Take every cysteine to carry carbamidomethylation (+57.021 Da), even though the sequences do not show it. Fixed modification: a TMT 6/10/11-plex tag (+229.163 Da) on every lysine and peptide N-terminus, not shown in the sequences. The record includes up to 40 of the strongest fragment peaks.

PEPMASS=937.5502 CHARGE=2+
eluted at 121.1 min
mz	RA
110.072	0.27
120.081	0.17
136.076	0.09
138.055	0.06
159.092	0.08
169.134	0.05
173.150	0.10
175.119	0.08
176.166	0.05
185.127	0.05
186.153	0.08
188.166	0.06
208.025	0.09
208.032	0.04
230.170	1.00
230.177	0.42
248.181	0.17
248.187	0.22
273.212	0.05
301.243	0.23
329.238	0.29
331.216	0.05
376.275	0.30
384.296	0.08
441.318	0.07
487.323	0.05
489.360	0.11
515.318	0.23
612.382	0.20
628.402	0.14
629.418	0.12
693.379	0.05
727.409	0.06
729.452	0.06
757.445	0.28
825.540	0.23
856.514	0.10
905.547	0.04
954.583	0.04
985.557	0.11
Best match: VWLEVEPVGM(ox)LK [confident, 99%]
Formula: C82[13C]8H146N16[15N]2O22S
Cleavages seen: 8 of 11
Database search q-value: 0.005
Protein: Cell surface glycoprotein MUC18 (MCAM, P43121)
Taxon: Homo sapiens
Residues whose order the peaks leave open: P7-M10
Annotated peaks: 159.09 -> imm(W), 230.17 -> tag ion, 301.24 -> a1, 329.24 -> b1, 376.28 -> y1, 487.32 -> a2, 489.36 -> y2, 515.32 -> b2, 628.40 -> b3, 629.42 -> y4-64, 729.45 -> a4, 757.45 -> b4, 825.54 -> y6-64, 856.51 -> b5, 905.55 -> precursor-64(2+), 954.58 -> y7-64, 985.56 -> b6

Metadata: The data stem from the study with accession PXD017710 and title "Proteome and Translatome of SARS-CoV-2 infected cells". Organism(s): Homo sapiens. Conditions of this sample: run type: fraction series; material: cells; fraction: 6. Digested with trypsin. Acquisition: HCD on Q Exactive HF.